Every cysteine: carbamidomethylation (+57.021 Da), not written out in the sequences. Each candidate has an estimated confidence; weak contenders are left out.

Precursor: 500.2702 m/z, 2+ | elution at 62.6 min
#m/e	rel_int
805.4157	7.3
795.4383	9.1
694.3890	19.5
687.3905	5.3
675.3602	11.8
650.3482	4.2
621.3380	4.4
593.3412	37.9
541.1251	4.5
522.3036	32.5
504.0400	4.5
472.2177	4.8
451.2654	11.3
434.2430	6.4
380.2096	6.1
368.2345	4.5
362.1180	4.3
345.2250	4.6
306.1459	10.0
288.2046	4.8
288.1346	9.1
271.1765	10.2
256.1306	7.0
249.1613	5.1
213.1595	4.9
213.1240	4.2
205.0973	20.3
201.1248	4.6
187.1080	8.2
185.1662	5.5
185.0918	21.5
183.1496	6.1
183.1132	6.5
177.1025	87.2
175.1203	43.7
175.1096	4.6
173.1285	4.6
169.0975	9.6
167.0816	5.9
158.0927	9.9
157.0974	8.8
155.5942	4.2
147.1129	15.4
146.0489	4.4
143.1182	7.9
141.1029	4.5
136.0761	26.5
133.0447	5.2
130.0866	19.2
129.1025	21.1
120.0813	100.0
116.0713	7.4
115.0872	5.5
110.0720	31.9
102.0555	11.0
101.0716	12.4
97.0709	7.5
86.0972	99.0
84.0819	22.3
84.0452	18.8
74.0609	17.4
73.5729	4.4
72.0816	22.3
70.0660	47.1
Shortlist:
1) GFTTAAYLR (99%)
PTMs: none
Formula: C46H70N12O13
Calculated monoisotopic mass: 998.5185 Da
Mass error: +7.3 ppm
Backbone bonds with an ion: 7 of 8
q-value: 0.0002
Protein's organism: Homo sapiens
Measured neutral mass: 998.526 Da
Residues the ladder does not order: G1-F2
Assigned peaks:
74.0609	T immonium
86.0972	L/I immonium
120.0813	F immonium
136.0761	Y immonium
158.0927	y1-NH3
175.1203	y1
177.1025	a2
205.0973	b2
271.1765	y2-NH3
288.1346	b3-H2O
288.2046	y2
306.1459	b3
434.2430	y3-NH3
451.2654	y3
522.3036	y4
593.3412	y5
694.3890	y6
795.4383	y7

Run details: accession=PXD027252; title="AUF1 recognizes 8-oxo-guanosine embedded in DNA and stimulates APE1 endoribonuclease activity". Species of origin: Homo sapiens. The sample: treatment: bait: dsDNA with 8-oxo-riboG. For digestion, trypsin was used. The fragmentation method was HCD, and the measurements were made on Q Exactive.